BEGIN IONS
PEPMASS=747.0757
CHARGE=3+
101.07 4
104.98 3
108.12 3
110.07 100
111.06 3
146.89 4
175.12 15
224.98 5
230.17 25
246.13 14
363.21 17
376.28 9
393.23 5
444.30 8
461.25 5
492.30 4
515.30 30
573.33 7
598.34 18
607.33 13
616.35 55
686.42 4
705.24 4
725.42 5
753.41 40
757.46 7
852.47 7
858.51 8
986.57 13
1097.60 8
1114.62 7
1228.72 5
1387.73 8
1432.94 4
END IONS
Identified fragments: 175.12 = y1 | 444.30 = y4 | 573.33 = y5 | 686.42 = y6 | 757.46 = y7 | 858.51 = y8 | 986.57 = y9 | 1114.62 = y10 | 1387.73 = y12 | 515.30 = b3 | 616.35 = b4 | 753.41 = b5 | 852.47 = b6 | 1097.60 = y10-NH3 | 598.34 = b4-H2O | 101.07 = imm. Q | 110.07 = imm. H | 230.17 = cleaved tag
Sequence: [TMT6plex]-GVETHVC[Carbamidomethyl]IQQTALELVGR (99%)
Error: +2.6 ppm
Intensity explained: 78%
Cleavages seen: 12 of 17
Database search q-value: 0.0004
Protein: Isochorismatase domain-containing protein 1 (ISOC1, Q96CN7)
Location: 209-226
Termini: one end was not made by the enzyme
Residues whose order the peaks leave open: G1-E3, C7-I8, L15-G17

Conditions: organism=Homo sapiens. Conditions of this sample: material: lysate mix of HEK293, K-562, HepG2 cells and placenta; method: kinobeads pull-down, TMT labelled. The proteins were cleaved with trypsin.